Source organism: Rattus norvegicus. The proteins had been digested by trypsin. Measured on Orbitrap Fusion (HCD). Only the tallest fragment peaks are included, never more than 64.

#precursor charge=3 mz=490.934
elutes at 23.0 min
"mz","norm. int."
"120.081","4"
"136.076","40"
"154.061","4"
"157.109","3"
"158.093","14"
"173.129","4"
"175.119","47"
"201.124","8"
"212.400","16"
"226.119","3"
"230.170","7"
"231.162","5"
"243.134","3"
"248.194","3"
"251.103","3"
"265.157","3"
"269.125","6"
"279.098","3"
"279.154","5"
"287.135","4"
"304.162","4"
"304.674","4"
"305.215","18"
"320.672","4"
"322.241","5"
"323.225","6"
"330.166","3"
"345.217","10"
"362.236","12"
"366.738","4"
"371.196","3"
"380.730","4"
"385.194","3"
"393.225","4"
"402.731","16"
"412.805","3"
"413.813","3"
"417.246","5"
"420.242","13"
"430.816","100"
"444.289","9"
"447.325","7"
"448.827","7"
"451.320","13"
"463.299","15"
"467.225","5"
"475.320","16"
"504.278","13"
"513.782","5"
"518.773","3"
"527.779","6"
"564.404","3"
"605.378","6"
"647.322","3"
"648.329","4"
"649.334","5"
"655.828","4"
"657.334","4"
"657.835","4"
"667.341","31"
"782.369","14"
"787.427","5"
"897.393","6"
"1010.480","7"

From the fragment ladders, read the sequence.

Converting the precursor at m/z 490.934 (3+) to neutral mass gives 1469.780 Da.

y series, reading in from the C-terminus, initial value water plus a proton (19.018):
y1 175.119: +156.101 = R
y2 304.162: +129.043 = E
y3 417.246: +113.084 = L/I
y4 504.278: +87.032 = S
y5 667.341: +163.063 = Y
y6 782.369: +115.028 = D
y7 897.393: +115.024 = D
y8 1010.480: +113.087 = L/I
Difference between MH+ and the last y ion: 460.31 = R with the terminal +304.21

Calculated mass 1469.780 Da; matched peptide (+304.21)-RLDDYSLER. Telling L from I takes more than these masses.

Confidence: very high
Explained peaks: y1+ at 175.119, y2+ at 304.162, y3+ at 417.246, y4+ at 504.278, y5+ at 667.341, y6+ at 782.369, y7+ at 897.393, y8+ at 1010.480, b1++ at 231.162, b3++ at 345.217, b4++ at 402.731, b6++ at 527.779, y1-H2O+ at 157.109, y1-NH3+ at 158.093, y2-NH3+ at 287.135, y5-H2O+ at 649.334, b4-NH3+ at 787.427, b6-H2O++ at 518.773, int. SLE at 330.166, imm. Y at 136.076, intact tag at 305.215